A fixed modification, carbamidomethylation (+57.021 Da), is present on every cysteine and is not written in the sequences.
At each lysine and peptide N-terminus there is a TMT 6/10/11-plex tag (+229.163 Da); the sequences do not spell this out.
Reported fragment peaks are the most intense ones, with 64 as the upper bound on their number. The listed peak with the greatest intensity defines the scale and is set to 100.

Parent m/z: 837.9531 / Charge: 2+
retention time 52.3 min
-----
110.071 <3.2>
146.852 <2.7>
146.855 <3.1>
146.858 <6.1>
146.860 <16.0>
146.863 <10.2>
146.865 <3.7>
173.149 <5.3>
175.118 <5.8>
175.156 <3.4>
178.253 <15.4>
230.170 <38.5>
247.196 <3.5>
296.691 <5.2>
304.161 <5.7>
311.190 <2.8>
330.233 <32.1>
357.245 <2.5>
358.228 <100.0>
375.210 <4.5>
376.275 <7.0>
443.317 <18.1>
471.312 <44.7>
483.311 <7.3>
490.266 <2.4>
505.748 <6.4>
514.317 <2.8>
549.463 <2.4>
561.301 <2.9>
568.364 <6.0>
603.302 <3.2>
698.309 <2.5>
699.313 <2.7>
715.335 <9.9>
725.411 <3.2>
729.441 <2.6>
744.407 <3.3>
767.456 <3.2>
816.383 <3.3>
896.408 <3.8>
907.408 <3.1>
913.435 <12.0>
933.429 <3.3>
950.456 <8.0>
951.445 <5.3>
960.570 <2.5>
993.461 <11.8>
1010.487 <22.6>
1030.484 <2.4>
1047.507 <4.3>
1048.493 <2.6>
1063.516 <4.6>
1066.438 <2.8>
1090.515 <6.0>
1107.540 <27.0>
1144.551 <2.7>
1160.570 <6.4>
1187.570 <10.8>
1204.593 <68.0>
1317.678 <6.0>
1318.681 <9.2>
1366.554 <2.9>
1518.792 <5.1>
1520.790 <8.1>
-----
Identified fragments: 175.118: y1+, 230.170: intact tag, 304.161: y2+, 330.233: a1+, 358.228: b1+, 443.317: a2+, 471.312: b2+, 490.266: PPPPT internal, 505.748: y9++, 561.301: PPPTPA internal, 568.364: b3+, 698.309: y6-NH3+, 715.335: y6+, 816.383: y7+, 896.408: y8-NH3+, 913.435: y8+, 960.570: b7+, 993.461: y9-NH3+, 1010.487: y9+, 1090.515: y10-NH3+, 1107.540: y10+, 1187.570: y11-NH3+, 1204.593: y11+, 1317.678: y12+, 1318.681: y12+ isotope
Interpretation: QLPPPPTPANEER (0.99)
Chemical formula: C71[13C]4H120N19[15N]O23; Calculated monoisotopic mass: 1673.8940 Da; Mass error: -1.4 ppm; Explained intensity: 71%; Backbone bonds with an ion: 9 of 12; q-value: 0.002; Taxon: Homo sapiens; Neutral mass: 1673.892 Da; Order not shown by the fragments: P8-E11

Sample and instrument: Species listed for the study: Homo sapiens and Bos taurus. Experimental condition: strain: MM.1S; material: cultured cells; extract: tryptic peptides, high-pH reversed-phase fraction; fraction: 8. The enzyme used for digestion was trypsin. Recorded with HCD fragmentation (instrument: Orbitrap Fusion Lumos).